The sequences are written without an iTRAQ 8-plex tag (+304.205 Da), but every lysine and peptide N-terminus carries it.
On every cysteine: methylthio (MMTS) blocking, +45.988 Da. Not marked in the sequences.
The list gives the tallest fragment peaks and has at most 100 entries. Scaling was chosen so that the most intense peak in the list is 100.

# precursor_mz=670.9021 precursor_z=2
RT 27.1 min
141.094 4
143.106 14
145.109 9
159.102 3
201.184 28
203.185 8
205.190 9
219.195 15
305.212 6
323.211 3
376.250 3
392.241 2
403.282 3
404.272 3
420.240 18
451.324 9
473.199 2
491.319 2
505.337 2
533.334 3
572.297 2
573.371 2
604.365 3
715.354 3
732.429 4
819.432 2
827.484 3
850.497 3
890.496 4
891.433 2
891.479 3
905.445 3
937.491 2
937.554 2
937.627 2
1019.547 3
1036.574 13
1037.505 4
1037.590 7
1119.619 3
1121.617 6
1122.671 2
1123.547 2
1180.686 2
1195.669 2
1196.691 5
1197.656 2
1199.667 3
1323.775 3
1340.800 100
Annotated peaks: a1 at 392.241, b1 at 420.240, y1 at 451.324, a2 at 505.337, b2 at 533.334, b3 at 604.365, b4 at 732.429, b6 at 890.496
Match: DLAQGTK
Reliability: 90%
Mods: only the fixed ones; Elemental formula: C44[13C]14H101N15[15N]2O18; Calculated mass: 1339.7921 Da; Precursor mass error: -1.8 ppm; Matched intensity: 13%; Precursor neutral mass: 1339.790 Da

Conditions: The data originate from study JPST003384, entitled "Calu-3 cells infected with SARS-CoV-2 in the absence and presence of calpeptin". Sample source (organism): Homo sapiens. Recorded for this sample: strain: Calu-3; material: cells. Peptides were produced with trypsin as the protease. Mass spectrometer: TripleTOF 5600.